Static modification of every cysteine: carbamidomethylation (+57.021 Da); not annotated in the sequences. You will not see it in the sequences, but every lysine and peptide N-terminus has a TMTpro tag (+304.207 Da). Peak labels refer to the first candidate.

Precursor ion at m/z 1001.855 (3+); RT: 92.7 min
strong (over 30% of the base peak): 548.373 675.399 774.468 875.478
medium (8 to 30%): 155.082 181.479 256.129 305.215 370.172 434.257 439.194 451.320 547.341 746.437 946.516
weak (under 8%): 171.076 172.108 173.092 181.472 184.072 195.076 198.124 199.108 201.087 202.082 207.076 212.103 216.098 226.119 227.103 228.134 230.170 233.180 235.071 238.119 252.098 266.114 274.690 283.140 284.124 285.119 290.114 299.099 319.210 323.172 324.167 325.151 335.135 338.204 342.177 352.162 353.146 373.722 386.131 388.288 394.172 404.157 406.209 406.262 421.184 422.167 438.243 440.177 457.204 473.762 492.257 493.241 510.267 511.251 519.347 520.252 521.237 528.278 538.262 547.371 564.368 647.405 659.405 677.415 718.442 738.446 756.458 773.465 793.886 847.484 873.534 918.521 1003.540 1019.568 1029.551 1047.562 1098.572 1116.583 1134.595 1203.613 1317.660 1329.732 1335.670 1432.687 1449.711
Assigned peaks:
451.320: y1 +K
548.373: y2 +P
274.690: y2^2
677.415: y3 +E
774.468: y4 +P
873.534: y5 +V
1329.732: y10
434.257: b1 +E
547.341: b2 +L
675.399: b3 +Q
746.437: b4 +A
875.478: b5 +E
946.516: b6 +A
1047.562: b7 +T
1134.595: b8 +S
1335.670: b10 +SN
1449.711: b11 +N
659.405: y3-H2O
756.458: y4-H2O
1029.551: b7-H2O
1116.583: b8-H2O
1203.613: b9-H2O
1317.660: b10-H2O
1432.687: b11-NH3
406.262: a1
519.347: a2
647.405: a3
718.442: a4
847.484: a5
918.521: a6
1019.568: a7
155.082: internal-PG
173.092: internal-AT
184.072: internal-SN-H2O
199.108: internal-PE-CO
201.087: internal-AE
202.082: internal-SN
212.103: internal-NP
216.098: internal-TN
226.119: internal-PGA
227.103: internal-PE
238.119: internal-PGT-H2O
256.129: internal-PGT
283.140: internal-GAPG
323.172: internal-PGAP
370.172: internal-PGTN
457.204: internal-PGTNS
305.215: cleaved tag
Possible identities: {"ELQAEATSSNNPGAPGTNSVPEPK": 0.99}
Calculated mass: 3002.5442 Da
Cleavages seen: 16 of 23
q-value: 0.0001
Source protein: UBX domain-containing protein 6 (Ubxn6, Q99PL6)
Species: Mus musculus
Precursor neutral mass: 3002.543 Da

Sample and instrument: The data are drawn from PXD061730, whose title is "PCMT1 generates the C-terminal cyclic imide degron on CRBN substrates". Species listed for the study: Homo sapiens and Mus musculus. The sample: run type: fraction series; material: hippocampus; tmt channels: wild type and Crbn knockout mice (4 each); fraction: 14. Digestion protease: trypsin. Which instrument and fragmentation? Orbitrap Eclipse and HCD.